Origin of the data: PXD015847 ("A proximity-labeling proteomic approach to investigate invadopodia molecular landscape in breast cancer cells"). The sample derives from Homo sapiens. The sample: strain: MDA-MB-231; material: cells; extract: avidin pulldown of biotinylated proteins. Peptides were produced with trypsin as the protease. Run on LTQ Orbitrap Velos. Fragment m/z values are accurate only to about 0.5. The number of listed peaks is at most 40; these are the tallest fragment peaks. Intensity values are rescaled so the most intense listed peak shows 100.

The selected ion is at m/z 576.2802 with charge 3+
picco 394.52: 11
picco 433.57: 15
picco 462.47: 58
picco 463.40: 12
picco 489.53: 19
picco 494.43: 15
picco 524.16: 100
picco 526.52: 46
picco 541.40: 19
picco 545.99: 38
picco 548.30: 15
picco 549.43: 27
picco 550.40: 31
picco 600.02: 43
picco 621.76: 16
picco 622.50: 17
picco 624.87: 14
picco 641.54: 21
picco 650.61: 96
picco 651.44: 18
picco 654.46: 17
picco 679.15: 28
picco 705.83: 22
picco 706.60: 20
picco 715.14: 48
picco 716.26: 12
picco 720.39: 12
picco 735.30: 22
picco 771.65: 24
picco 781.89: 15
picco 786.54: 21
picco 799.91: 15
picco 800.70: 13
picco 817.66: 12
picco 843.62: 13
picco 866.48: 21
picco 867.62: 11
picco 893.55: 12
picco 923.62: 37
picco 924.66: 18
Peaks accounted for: 462.47 is y7(2+) | 526.52 is y8(2+) | 548.30 is y4 | 600.02 is y9(2+) | 650.61 is y10(2+) | 715.14 is y11(2+) | 771.65 is y12(2+) | 799.91 is y13(2+) | 923.62 is y7 | 924.66 is y7 M+1
Likeliest peptide: QGLETFKPDYSE(+57.02)QK [30%] or QGLETFKPD(+57.02)YSEQK [20%] or QGLE(+57.02)TFKPDYSEQK [15%] or something else [35%]
Too few site-determining ions to place the modification firmly.